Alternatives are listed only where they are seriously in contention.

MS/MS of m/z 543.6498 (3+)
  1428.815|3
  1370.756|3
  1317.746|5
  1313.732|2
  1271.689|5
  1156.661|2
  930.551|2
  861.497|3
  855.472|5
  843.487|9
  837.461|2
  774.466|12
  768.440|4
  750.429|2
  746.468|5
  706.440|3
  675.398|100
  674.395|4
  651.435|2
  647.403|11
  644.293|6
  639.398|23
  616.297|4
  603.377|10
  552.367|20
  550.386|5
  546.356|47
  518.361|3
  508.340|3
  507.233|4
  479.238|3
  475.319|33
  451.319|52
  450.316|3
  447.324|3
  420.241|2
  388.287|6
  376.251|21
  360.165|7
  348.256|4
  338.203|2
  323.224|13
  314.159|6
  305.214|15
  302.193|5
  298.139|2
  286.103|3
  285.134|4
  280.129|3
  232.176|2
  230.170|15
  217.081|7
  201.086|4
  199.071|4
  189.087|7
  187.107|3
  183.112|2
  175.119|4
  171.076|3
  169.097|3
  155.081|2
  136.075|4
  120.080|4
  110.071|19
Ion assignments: [(451.319, "y1 +K(tmtpro)"), (552.367, "y2 +T"), (639.398, "y3 +S"), (768.440, "y4 +E"), (855.472, "y5 +S"), (376.251, "b1 +(tmtpro)-A"), (475.319, "b2 +V"), (546.356, "b3 +A"), (675.398, "b4 +E"), (774.466, "b5 +V"), (861.497, "b6 +S"), (750.429, "y4-H2O"), (837.461, "y5-H2O"), (843.487, "b6-H2O"), (348.256, "a1"), (447.324, "a2"), (518.361, "a3"), (647.403, "a4"), (746.468, "a5"), (169.097, "internal VS-H2O"), (171.076, "internal ST-H2O"), (187.107, "internal VS"), (189.087, "internal ST"), (199.071, "internal SE-H2O"), (201.086, "internal AE"), (217.081, "internal SE"), (305.214, "intact tag")]
Possible identities:
  (tmtpro)-AVAEVSESTK(tmtpro) (prob. 99%)
Elemental formula: C58[13C]14H123N13[15N]4O24
Calculated mass: 1627.9278 Da
Explained intensity: 70%
Organism: Mus musculus

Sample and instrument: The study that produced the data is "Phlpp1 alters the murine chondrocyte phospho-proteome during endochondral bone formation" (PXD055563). The biological material was derived from Mus musculus. Conditions of this sample: material: chondrocytes; extract: total protein (unenriched); fraction: 11. Proteolytic enzyme: trypsin. Spectrometer: Orbitrap Fusion Lumos.